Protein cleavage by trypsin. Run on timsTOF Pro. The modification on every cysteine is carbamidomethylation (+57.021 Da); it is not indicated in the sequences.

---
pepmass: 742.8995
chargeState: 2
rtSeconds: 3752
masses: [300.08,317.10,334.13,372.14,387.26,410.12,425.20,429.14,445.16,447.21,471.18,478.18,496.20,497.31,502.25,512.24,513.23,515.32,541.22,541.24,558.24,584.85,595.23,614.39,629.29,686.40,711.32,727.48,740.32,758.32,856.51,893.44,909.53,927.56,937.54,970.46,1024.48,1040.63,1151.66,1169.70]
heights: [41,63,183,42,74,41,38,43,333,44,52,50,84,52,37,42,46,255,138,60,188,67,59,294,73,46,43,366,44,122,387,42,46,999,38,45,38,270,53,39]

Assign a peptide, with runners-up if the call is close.
  SNDQIAEIVQLVR [confident]

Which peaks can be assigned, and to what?
- 927.56: y8
- 856.51: y7
- 727.48: y6
- 445.16: b4
- 614.39: y5
- 1040.63: y9
- 515.32: y4
- 558.24: b5
- 541.22: b5-NH3
- 758.32: b7
- 387.26: y3
- 629.29: b6
- 584.85: y10++
- 317.10: b3
- 1151.66: y10-NH3
- 497.31: y4-H2O
- 909.53: y8-H2O
- 970.46: b9
- 740.32: b7-H2O
- 300.08: b3-NH3